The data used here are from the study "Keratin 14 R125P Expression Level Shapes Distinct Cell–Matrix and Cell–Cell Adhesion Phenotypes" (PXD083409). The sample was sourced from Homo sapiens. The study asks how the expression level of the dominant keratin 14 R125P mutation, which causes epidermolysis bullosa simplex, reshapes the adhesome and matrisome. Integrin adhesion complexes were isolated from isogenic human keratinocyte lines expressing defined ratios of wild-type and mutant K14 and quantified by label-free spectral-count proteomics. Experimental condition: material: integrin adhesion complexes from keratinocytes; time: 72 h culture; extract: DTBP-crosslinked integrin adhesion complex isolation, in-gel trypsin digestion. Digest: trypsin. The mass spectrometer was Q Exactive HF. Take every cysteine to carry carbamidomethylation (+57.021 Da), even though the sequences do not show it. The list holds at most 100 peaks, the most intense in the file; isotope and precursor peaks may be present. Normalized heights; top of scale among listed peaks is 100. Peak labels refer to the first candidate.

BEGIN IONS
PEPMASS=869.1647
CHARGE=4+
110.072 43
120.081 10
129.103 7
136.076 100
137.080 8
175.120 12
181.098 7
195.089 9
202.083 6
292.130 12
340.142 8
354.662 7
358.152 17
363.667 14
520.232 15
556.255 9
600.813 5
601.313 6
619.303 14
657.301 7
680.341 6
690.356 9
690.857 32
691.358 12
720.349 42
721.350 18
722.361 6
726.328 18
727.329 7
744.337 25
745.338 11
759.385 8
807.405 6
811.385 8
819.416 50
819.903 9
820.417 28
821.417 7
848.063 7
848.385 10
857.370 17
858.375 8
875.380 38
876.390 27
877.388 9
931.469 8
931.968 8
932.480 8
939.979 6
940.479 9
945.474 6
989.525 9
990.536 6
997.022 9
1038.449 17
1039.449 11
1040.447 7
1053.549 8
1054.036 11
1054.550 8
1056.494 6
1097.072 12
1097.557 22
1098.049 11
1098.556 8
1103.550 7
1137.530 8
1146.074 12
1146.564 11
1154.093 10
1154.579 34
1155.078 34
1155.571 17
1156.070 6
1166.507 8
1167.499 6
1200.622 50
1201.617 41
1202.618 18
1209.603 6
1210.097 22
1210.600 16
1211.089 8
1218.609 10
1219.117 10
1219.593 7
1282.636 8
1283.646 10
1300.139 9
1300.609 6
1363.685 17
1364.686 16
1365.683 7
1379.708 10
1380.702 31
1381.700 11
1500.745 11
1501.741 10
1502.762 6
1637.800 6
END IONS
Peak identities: 175.120 -> y1 | 520.232 -> y4 | 619.303 -> y5 | 720.349 -> y6 | 819.416 -> y7 | 989.525 -> y9 | 1200.622 -> y11 | 600.813 -> y11^2 | 1363.685 -> y12 | 1500.745 -> y13 | 1637.800 -> y14 | 939.979 -> y16^2 | 1054.036 -> y18^2 | 1097.557 -> y19^2 | 1154.579 -> y20^2 | 1218.609 -> y21^2 | 1300.139 -> y22^2 | 195.089 -> b2 | 556.255 -> b5 | 657.301 -> b6 | 744.337 -> b7 | 875.380 -> b8 | 1038.449 -> b9 | 1166.507 -> b10 | 1137.530 -> b19^2 | 848.063 -> b22^3 | 931.469 -> y16-NH3^2 | 1146.074 -> y20-NH3^2 | 1209.603 -> y21-H2O^2 | 1210.097 -> y21-NH3^2 | 680.341 -> b7-CH4SO | 726.328 -> b7-H2O | 363.667 -> b7-H2O^2 | 811.385 -> b8-CH4SO | 857.370 -> b8-H2O | 202.083 -> int(NS) | 292.130 -> int(YQ) | 110.072 -> imm(H) | 136.076 -> imm(Y) | 137.080 -> imm(Y)+i | 601.313 -> y11^2+i | 721.350 -> y6+i | 727.329 -> b7-H2O+i | 745.338 -> b7+i | 820.417 -> y7+i | 821.417 -> y7+2i | 858.375 -> b8-H2O+i | 876.390 -> b8+i | 877.388 -> b8+2i | 931.968 -> y16-NH3^2+i | 940.479 -> y16^2+i | 990.536 -> y9+i | 1039.449 -> b9+i | 1040.447 -> b9+2i | 1098.049 -> y19^2+i | 1098.556 -> y19^2+2i | 1155.078 -> y20^2+i | 1155.571 -> y20^2+2i | 1156.070 -> y20^2+3i | 1201.617 -> y11+i | 1202.618 -> y11+2i | 1210.600 -> y21-NH3^2+i | 1219.117 -> y21^2+i | 1364.686 -> y12+i | 1365.683 -> y12+2i | 1501.741 -> y13+i
Plausible peptides:
1) HGM(+15.99)TLTSMYQNSN(+0.98)IQIHHYPNGIVTVNCAR, likely, 75%
2) HGM(+15.99)TLTSMYQN(+0.98)SNIQIHHYPNGIVTVNCAR, unlikely, 15%
3) HGM(+15.99)TLTSMYQNSNIQ(+0.98)IHHYPNGIVTVNCAR, unlikely, 5%
Localization is not certain.
Species: Homo sapiens